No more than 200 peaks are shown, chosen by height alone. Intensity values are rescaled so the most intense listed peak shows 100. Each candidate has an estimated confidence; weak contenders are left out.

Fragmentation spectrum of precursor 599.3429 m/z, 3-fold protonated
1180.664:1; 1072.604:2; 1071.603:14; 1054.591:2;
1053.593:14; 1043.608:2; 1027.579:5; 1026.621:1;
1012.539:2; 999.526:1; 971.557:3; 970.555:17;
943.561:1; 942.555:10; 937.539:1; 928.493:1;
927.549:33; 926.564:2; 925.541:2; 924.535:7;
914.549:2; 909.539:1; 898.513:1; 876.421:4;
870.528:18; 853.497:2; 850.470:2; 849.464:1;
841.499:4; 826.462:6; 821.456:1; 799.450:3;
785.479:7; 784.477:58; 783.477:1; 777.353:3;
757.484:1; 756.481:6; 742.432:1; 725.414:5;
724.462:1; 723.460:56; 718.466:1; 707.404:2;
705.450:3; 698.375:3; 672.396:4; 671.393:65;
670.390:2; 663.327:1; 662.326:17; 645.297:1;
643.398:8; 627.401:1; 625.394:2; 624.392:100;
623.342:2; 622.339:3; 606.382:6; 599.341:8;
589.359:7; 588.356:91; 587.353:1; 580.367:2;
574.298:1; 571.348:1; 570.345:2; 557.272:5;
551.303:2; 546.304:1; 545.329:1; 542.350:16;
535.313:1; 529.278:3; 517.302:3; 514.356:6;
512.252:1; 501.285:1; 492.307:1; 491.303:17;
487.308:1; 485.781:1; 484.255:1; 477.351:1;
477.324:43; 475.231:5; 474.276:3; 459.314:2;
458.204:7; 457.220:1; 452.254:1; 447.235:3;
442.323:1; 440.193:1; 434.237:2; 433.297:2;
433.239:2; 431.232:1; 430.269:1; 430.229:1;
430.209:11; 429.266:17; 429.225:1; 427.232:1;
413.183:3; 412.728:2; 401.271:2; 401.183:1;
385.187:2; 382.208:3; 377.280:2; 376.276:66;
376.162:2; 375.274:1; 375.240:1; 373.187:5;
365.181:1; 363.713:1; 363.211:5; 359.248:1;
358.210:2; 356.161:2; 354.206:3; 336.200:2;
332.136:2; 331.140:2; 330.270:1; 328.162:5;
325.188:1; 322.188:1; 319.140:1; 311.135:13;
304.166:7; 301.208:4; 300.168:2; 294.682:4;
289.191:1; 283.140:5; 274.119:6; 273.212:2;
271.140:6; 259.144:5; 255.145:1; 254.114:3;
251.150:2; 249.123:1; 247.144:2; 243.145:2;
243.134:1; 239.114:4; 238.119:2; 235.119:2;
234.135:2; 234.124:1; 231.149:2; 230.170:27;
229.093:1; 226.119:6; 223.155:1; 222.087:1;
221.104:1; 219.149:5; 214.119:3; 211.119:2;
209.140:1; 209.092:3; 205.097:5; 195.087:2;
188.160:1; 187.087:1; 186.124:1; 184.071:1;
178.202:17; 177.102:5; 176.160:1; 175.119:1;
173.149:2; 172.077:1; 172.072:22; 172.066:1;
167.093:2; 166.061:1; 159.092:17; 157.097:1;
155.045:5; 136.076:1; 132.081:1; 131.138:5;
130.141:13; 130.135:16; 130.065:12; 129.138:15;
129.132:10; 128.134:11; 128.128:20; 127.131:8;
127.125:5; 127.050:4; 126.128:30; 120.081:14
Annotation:
mz,ion
376.28,y1 +K[+229.1629]
491.30,y2 +D
588.36,y3 +P
294.68,y3++
725.41,y4 +H
363.21,y4++
826.46,y5 +T
1012.54,y6 +W
301.21,b1 +[+229.1629]-A
429.27,b2 +Q
542.35,b3 +I
671.39,b4 +E
784.48,b5 +L
970.56,b6 +W
1071.60,b7 +T
359.25,y1-NH3
474.28,y2-NH3
570.35,y3-H2O
707.40,y4-H2O
354.21,y4-H2O++
1053.59,b7-H2O
273.21,a1
401.27,a2
514.36,a3
643.40,a4
756.48,a5
942.56,a6
1043.61,a7
599.34,prec+++
898.51,prec++
211.12,internal TH-CO
221.10,internal TH-H2O
235.12,internal HP
239.11,internal TH
243.13,internal IE
159.09,imm(W)
230.17,cleaved tag
126.13,reporter
127.13,reporter
127.13,reporter
128.13,reporter
128.13,reporter
129.13,reporter
129.14,reporter
130.14,reporter
130.14,reporter
131.14,reporter
363.71,y4++ isotope
377.28,y1 isotope
430.27,b2 isotope
492.31,y2 isotope
571.35,y3-H2O isotope
589.36,y3 isotope
672.40,b4 isotope
757.48,a5 isotope
785.48,b5 isotope
943.56,a6 isotope
971.56,b6 isotope
1054.59,b7-H2O isotope
1072.60,b7 isotope
Leading candidate: [+229.1629]-AQIELWTHPDK[+229.1629]
Probability correct: 0.99
Modifications: a TMT 6/10/11-plex tag on the N-terminus and a TMT 6/10/11-plex tag on K11; Share of listed intensity explained: 52%; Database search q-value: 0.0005; Termini: one end was not made by the enzyme; Order taken from the database: none

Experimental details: The sample was sourced from Mus musculus. Recorded for this sample: run type: fraction series; material: liver; genotype: Hlcs floxed; time: 24 h fasted; tmt mix: eGFP-injected control and iCre-injected Hlcs liver knockout; fraction: 6. The proteins were cleaved with trypsin. These are HCD spectra acquired on Orbitrap Fusion Lumos.